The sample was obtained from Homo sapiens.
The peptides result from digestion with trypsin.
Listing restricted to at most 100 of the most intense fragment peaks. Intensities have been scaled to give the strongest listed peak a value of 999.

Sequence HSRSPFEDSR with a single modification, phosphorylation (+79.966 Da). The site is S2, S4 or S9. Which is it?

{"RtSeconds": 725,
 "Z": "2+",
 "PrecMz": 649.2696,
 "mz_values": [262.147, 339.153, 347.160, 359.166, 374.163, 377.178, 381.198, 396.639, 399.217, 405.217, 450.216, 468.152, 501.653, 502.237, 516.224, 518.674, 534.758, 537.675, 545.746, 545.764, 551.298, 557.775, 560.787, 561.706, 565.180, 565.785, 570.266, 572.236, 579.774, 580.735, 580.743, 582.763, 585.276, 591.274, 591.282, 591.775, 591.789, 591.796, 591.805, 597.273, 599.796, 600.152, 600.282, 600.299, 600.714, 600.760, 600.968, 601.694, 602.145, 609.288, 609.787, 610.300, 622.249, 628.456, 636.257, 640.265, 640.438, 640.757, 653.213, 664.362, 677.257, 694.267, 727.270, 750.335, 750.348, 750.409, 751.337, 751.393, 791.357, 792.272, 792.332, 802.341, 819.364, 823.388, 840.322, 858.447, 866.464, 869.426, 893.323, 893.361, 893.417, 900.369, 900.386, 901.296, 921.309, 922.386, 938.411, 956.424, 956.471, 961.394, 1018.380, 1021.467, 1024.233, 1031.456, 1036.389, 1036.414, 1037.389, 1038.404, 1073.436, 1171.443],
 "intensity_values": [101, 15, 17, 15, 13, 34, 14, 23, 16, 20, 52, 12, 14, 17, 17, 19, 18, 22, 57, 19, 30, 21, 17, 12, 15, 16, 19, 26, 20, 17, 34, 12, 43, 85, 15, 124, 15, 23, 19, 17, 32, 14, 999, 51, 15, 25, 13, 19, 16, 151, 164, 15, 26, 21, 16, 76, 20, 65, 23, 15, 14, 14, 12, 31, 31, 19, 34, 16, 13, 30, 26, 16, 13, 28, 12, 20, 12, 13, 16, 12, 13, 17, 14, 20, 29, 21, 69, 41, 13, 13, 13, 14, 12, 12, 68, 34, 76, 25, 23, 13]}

S4 fits b3 at 381.198 and y8 at 1073.436; the alternative, S2, fails to. y2 at 262.147, y3 at 377.178 and b8 at 1036.389 can be matched with the modification on S4, but not with it on S9. The answer is S4, corresponding to HSRS[Phospho]PFEDSR.

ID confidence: 98%
Labelled peaks: y2 at 262.15, y3-H2O at 359.17, y3 at 377.18, b3 at 381.20, b4-H3PO4 at 450.22, y9-NH3++ at 572.24, y9++ at 580.74, prec-H3PO4++ at 600.28, y5-NH3 at 636.26, prec-H2O++ at 640.27, prec-NH3++ at 640.76, y6 at 750.34, b6 at 792.33, y7-H3PO4 at 819.36, b7-H3PO4 at 823.39, b8-H3PO4 at 938.41, b8-H2O at 1018.38, b8 at 1036.39, b8 M+1 at 1037.39, y8 at 1073.44